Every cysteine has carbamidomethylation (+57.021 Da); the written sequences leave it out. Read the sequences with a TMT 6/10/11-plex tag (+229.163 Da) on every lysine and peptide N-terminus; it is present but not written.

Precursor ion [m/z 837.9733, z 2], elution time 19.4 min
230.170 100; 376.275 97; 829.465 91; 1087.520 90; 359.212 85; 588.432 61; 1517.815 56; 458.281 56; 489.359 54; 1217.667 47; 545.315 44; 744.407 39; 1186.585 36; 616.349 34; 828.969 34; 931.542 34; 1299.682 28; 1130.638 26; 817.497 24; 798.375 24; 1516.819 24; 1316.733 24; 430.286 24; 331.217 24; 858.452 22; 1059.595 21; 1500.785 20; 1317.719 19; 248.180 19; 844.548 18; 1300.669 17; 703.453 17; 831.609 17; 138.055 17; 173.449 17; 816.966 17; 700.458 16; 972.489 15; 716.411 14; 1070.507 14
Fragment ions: 376.275 = y1 +K, 489.359 = y2 +L, 588.432 = y3 +V, 703.453 = y4 +D, 817.497 = y5 +N, 931.542 = y6 +N, 1059.595 = y7 +Q, 1130.638 = y8 +A, 1217.667 = y9 +S, 1316.733 = y10 +V, 359.212 = b1 +E, 458.281 = b2 +V, 545.315 = b3 +S, 616.349 = b4 +A, 744.407 = b5 +Q, 858.452 = b6 +N, 972.489 = b7 +N, 1087.520 = b8 +D, 1186.585 = b9 +V, 1299.682 = b10 +L, 331.217 = a1, 430.286 = a2, 716.411 = a5, 828.969 = prec-H2O++, 829.465 = prec-NH3++, 230.170 = intact tag
Proposed sequence: EVSAQNNDVLK
Match confidence: 99%
Other possibilities: -
Mods: only the fixed ones; Calculated mass: 1673.9354 Da; Error: -2.0 ppm; Explained intensity: 79%; Bond coverage: 10 of 10; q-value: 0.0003; Order not fixed by the main ion series: none

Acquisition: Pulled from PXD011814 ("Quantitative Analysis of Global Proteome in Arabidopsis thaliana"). Origin (species): Arabidopsis thaliana. The sample: material: seedling. Enzyme: trypsin. Tandem mass spectra were obtained on Q Exactive by means of HCD fragmentation.